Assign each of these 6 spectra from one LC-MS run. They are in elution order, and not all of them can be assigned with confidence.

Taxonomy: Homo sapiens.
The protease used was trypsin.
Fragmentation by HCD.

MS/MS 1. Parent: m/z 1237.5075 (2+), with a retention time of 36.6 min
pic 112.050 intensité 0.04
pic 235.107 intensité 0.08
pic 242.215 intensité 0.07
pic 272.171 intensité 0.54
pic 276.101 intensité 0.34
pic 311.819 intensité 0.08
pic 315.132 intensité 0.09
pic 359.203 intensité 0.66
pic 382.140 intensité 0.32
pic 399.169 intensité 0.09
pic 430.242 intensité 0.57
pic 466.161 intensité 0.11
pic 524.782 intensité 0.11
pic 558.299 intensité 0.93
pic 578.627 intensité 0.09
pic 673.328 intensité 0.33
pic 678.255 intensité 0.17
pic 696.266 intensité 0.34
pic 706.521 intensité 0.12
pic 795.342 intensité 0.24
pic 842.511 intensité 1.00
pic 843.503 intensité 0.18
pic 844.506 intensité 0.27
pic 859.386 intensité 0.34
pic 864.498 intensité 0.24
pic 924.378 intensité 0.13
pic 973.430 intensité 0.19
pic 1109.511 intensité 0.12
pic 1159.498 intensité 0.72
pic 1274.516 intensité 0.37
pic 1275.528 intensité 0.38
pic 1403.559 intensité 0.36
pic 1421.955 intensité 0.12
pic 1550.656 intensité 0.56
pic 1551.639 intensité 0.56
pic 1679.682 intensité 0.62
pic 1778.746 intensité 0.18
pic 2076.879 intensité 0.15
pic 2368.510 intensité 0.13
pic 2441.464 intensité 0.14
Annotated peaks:
| m/z | ion |
|---|---|
| 272.171 | y2 |
| 359.203 | y3 |
| 430.242 | y4 |
| 558.299 | y6 |
| 673.328 | y7 |
| 859.386 | y9 |
| 973.430 | y10 |
| 1159.498 | y12 |
| 1274.516 | y13 |
| 1403.559 | y14 |
| 1550.656 | y15 |
| 1679.682 | y16 |
| 1778.746 | y17 |
| 235.107 | b2 |
| 382.140 | b3 |
| 696.266 | b6 |
| 795.342 | b7 |
| 924.378 | b8 |
| 678.255 | b6-H2O |
| 276.101 | M[Oxidation]Q internal |
| 315.132 | QGE internal |
| 1275.528 | y13 iso1 |
Match: AYM[Oxidation]QGEVEFEDGENGEDGAASPR [high]
Molecular formula: C101H148N28O43S
Calculated monoisotopic mass: 2472.9976 Da

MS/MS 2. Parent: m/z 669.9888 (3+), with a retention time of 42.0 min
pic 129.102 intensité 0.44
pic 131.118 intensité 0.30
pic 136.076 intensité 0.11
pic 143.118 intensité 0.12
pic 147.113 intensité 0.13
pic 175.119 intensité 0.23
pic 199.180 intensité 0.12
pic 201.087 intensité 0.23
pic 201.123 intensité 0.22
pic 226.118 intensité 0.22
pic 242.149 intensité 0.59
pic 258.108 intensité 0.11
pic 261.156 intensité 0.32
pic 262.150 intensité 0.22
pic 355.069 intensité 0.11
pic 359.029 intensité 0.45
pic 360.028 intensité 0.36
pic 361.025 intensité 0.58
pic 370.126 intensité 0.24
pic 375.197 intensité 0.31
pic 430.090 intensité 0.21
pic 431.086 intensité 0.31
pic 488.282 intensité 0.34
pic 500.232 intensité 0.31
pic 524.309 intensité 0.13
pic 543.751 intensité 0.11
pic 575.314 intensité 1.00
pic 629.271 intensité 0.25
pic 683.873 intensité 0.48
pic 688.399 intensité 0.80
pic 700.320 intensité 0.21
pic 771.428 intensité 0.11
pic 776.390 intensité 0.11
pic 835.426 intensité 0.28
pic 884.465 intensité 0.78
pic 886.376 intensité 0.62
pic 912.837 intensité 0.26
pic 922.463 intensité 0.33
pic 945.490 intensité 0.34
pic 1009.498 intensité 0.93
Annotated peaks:
| m/z | ion |
|---|---|
| 147.113 | y1 |
| 261.156 | y2 |
| 375.197 | y3 |
| 488.282 | y4 |
| 575.314 | y5 |
| 688.399 | y6 |
| 835.426 | y7 |
| 922.463 | y8 |
| 1009.498 | y9 |
| 242.149 | b2 |
| 500.232 | b4 |
| 629.271 | b5 |
| 700.320 | b6 |
| 886.376 | b8 |
| 129.102 | y1-H2O |
| 201.087 | EA internal |
| 201.123 | IS internal |
| 258.108 | QE internal |
Match: IQEEEAEGISSM[Oxidation]LSLNNK [high]
Molecular formula: C82H138N22O34S
Calculated monoisotopic mass: 2006.9467 Da

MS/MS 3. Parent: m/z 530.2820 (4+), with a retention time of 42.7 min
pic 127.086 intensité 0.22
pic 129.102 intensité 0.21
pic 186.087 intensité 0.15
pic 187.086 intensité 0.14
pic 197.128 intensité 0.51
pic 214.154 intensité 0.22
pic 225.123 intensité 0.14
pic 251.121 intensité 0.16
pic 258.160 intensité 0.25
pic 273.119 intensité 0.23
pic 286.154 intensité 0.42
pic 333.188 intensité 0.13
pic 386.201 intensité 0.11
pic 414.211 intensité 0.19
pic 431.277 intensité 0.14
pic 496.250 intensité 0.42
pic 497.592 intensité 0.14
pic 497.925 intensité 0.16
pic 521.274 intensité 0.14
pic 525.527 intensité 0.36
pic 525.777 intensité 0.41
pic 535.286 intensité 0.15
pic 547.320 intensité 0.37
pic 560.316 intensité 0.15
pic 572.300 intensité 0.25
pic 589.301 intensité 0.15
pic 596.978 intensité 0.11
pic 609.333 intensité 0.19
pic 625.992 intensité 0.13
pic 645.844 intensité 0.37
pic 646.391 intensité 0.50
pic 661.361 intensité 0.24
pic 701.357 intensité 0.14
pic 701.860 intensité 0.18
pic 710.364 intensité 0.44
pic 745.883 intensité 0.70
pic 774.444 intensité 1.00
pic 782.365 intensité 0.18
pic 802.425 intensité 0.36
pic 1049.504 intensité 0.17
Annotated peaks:
| m/z | ion |
|---|---|
| 560.316 | y4 |
| 661.361 | y5 |
| 1049.504 | y8 |
| 589.301 | y9²⁺ |
| 645.844 | y10²⁺ |
| 710.364 | y11²⁺ |
| 745.883 | y12²⁺ |
| 497.592 | y12³⁺ |
| 802.425 | y13²⁺ |
| 535.286 | y13³⁺ |
| 596.978 | y15³⁺ |
| 625.992 | y16³⁺ |
| 386.201 | b4 |
| 129.102 | y1-H2O |
| 701.357 | y11-H2O²⁺ |
| 225.123 | b2-NH3 |
| 496.250 | b5-H2O |
| 609.333 | b6-H2O |
| 214.154 | a2 |
| 525.527 | p-H2O⁴⁺ |
| 525.777 | p-NH3⁴⁺ |
| 186.087 | GQ internal |
| 273.119 | SGQ internal |
| 414.211 | EQR internal |
| 497.925 | y12³⁺ iso1 |
| 701.860 | y11-H2O²⁺ iso1 |
Match: QLSGQLAELKEQMTEQRK selected as M+1 [fairly high]
Molecular formula: C88H153N27O31S
Calculated monoisotopic mass: 2116.0947 Da

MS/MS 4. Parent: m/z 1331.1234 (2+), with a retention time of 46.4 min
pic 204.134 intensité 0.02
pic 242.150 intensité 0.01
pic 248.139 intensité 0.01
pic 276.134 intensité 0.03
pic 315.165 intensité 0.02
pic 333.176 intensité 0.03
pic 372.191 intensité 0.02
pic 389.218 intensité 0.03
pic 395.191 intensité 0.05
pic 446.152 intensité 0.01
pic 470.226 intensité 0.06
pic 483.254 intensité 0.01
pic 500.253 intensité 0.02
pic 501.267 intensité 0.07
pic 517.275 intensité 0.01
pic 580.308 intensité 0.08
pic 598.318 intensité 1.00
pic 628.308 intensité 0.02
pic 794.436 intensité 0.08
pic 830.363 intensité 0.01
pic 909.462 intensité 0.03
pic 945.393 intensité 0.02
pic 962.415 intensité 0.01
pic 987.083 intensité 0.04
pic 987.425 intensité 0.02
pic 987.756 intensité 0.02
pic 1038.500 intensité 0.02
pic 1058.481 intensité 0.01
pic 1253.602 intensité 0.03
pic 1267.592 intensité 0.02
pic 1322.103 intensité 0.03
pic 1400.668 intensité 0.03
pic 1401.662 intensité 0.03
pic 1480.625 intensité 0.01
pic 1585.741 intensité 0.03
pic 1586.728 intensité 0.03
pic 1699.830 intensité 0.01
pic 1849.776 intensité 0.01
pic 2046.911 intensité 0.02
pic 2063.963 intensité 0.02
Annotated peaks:
| m/z | ion |
|---|---|
| 204.134 | y2 |
| 333.176 | y3 |
| 501.267 | y5 |
| 598.318 | y6 |
| 794.436 | y8 |
| 909.462 | y9 |
| 1038.500 | y10 |
| 1253.602 | y12 |
| 1400.668 | y13 |
| 1586.728 | y15 |
| 1699.830 | y16 |
| 276.134 | b2 |
| 389.218 | b3 |
| 517.275 | b4 |
| 962.415 | b8 |
| 315.165 | y3-H2O |
| 483.254 | y5-H2O |
| 580.308 | y6-H2O |
| 372.191 | b3-NH3 |
| 500.253 | b4-NH3 |
| 628.308 | b5-NH3 |
| 830.363 | b7-NH3 |
| 945.393 | b8-NH3 |
| 1058.481 | b9-NH3 |
| 1849.776 | b16-H2O |
| 2046.911 | b18-NH3 |
| 248.139 | a2 |
| 1322.103 | p-H2O²⁺ |
| 242.150 | LQ internal |
| 395.191 | PPAE internal |
| 446.152 | QDSD internal |
| 1401.662 | y13 iso1 |
Match: QFLQQDSDLGQ[Deamidated]FSQEDPVPPAEGK [low]; QFLQQDSDLGQFSQEDPVPPAEGK selected as M+1 [low]

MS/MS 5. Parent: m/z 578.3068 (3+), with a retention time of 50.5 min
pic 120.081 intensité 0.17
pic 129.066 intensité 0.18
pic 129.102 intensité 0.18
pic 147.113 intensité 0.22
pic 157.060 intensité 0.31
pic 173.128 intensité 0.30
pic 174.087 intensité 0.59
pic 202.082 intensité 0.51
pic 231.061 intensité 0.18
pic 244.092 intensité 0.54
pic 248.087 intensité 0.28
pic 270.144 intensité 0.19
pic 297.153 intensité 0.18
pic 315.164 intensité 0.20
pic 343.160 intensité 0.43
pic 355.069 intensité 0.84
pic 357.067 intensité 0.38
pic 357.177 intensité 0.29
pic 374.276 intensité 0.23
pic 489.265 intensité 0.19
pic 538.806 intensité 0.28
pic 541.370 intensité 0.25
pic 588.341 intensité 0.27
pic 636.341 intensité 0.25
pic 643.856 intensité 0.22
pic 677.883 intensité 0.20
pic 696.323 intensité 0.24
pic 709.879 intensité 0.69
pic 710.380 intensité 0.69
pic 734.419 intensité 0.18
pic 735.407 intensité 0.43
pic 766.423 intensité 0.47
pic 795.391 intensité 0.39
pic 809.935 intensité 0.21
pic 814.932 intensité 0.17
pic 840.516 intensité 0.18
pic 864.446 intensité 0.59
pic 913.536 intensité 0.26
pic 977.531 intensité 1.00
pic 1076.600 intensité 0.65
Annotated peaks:
| m/z | ion |
|---|---|
| 147.113 | y1 |
| 374.276 | y3 |
| 636.341 | y5 |
| 735.407 | y6 |
| 864.446 | y7 |
| 977.531 | y8 |
| 489.265 | y8²⁺ |
| 1076.600 | y9 |
| 538.806 | y9²⁺ |
| 588.341 | y10²⁺ |
| 709.879 | y12²⁺ |
| 766.423 | y13²⁺ |
| 809.935 | y14²⁺ |
| 202.082 | b2 |
| 315.164 | b3 |
| 129.102 | y1-H2O |
| 913.536 | y8-CH4SO |
| 643.856 | y11-NH3²⁺ |
| 677.883 | y12-CH4SO²⁺ |
| 734.419 | y13-CH4SO²⁺ |
| 297.153 | b3-H2O |
| 174.087 | a2 |
| 244.092 | DQ internal |
| 343.160 | DQV internal |
| 357.177 | LDQ internal |
| 710.380 | y12²⁺ iso1 |
Match: NSLDQVVLEVM[Oxidation]DKVK [high]
Molecular formula: C74H129N19O26S
Calculated monoisotopic mass: 1731.9077 Da

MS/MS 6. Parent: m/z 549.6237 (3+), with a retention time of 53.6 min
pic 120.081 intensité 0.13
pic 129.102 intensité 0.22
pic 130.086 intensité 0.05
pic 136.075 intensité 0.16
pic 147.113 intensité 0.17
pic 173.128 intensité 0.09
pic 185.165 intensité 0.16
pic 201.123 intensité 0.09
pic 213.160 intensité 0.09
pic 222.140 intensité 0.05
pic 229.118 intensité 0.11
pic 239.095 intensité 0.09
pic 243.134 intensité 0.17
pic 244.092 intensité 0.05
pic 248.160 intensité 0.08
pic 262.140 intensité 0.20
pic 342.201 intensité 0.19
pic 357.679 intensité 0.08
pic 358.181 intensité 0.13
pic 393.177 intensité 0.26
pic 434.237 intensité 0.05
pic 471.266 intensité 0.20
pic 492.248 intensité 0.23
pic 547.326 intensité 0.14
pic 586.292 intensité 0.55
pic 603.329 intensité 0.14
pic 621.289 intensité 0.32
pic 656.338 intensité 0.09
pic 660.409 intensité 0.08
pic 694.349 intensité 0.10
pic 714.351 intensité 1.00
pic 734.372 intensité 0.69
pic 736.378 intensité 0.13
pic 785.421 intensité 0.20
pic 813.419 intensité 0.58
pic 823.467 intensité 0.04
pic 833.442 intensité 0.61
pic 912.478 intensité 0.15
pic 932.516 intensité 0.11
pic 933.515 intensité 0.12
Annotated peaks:
| m/z | ion |
|---|---|
| 147.113 | y1 |
| 262.140 | y2 |
| 393.177 | y3 |
| 492.248 | y4 |
| 621.289 | y5 |
| 734.372 | y6 |
| 833.442 | y7 |
| 932.516 | y8 |
| 358.181 | b3 |
| 471.266 | b4 |
| 586.292 | b5 |
| 714.351 | b6 |
| 357.679 | b6²⁺ |
| 813.419 | b7 |
| 912.478 | b8 |
| 129.102 | y1-H2O |
| 130.086 | y1-NH3 |
| 736.378 | y13-H2O²⁺ |
| 785.421 | a7 |
| 173.128 | SL-CO internal |
| 185.165 | VL-CO internal |
| 201.123 | SL internal |
| 213.160 | VL internal |
| 229.118 | LD internal |
| 243.134 | LE internal |
| 244.092 | DQ internal |
| 342.201 | VLE internal |
| 933.515 | y8 iso1 |
Match: RNSLDQVVLEVMDK selected as M+1 [fairly high]
Molecular formula: C69H120N20O24S
Calculated monoisotopic mass: 1644.8505 Da